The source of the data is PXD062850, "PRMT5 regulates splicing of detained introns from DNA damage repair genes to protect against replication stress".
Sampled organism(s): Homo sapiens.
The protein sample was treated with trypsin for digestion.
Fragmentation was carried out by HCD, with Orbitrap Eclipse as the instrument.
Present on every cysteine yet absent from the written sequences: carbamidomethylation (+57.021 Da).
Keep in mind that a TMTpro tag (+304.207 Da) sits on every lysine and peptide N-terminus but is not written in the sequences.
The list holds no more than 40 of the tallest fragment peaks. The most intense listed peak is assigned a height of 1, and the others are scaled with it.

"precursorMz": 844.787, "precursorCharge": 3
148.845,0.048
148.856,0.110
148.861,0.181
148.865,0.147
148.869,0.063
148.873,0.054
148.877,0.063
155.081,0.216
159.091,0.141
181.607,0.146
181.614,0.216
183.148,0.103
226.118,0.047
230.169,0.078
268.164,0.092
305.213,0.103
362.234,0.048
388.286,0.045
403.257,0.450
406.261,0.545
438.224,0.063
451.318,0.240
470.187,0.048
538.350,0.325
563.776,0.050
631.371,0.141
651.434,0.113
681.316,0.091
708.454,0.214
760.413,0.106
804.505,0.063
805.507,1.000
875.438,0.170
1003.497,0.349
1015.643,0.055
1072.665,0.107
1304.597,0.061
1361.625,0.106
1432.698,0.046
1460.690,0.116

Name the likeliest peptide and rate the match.
* TPQEDQWDGVGPIPGLSK | 0.99

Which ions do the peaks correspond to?
internal-GP at 155.08 | imm W at 159.09 | internal-PQ at 226.12 | internal-GPI at 268.16 | whole tag at 305.21 | y5^2 at 403.26 | b1 at 406.26 | y1 at 451.32 | internal-PQED at 470.19 | y2 at 538.35 | b3 at 631.37 | y3 at 651.43 | y4 at 708.45 | b4 at 760.41 | y5 at 805.51 | b5 at 875.44 | b6 at 1003.50 | y7 at 1015.64 | y8 at 1072.67 | b8 at 1304.60 | b9 at 1361.63 | a10 at 1432.70 | b10 at 1460.69

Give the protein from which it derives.
Plakophilin-4 (PKP4, Q99569), residues 796 to 813.

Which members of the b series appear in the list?
b1, b3, b4, b5, b6, b8, b9 and b10.

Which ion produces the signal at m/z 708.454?
The signal at m/z 708.454 is annotated y4: the last 4 residues (GLSK), charge 1+.

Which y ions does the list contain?
y1, y2, y3, y4, y5, y7 and y8.